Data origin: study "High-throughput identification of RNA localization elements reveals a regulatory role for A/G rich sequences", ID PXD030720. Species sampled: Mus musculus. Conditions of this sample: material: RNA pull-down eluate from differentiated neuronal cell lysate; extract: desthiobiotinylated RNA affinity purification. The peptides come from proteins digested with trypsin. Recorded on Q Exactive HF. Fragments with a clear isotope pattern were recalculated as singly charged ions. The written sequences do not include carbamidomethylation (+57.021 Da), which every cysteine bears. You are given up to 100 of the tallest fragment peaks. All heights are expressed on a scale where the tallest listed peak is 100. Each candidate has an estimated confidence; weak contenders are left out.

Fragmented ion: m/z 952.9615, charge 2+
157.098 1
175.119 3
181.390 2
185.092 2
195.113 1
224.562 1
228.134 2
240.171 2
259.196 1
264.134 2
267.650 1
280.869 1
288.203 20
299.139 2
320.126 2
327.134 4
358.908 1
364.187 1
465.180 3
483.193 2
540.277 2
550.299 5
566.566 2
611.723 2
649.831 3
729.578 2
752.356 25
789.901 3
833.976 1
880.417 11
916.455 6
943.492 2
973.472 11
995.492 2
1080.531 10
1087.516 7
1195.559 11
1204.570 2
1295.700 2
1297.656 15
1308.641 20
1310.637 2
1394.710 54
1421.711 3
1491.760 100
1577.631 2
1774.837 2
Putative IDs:
1) YYSPPPINGPGPDFDLR (99%)
Elemental formula: C89H125N21O26
Mass error: -1.1 ppm
Intensity explained: 66%
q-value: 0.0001
Neutral mass: 1903.908 Da
Order not fixed by the main ion series: P6-I7, P10-D13, F14-D15
Explained peaks:
- 157.098: int(SP-CO)
- 175.119: y1
- 185.092: int(SP)
- 195.113: int(PP)
- 228.134: int(IN)
- 288.203: y2
- 299.139: a2
- 327.134: b2
- 550.299: y4
- 789.901: y15^2+
- 916.455: y8
- 973.472: y9
- 1087.516: y10
- 1297.656: y12
- 1394.710: y13
- 1491.760: y14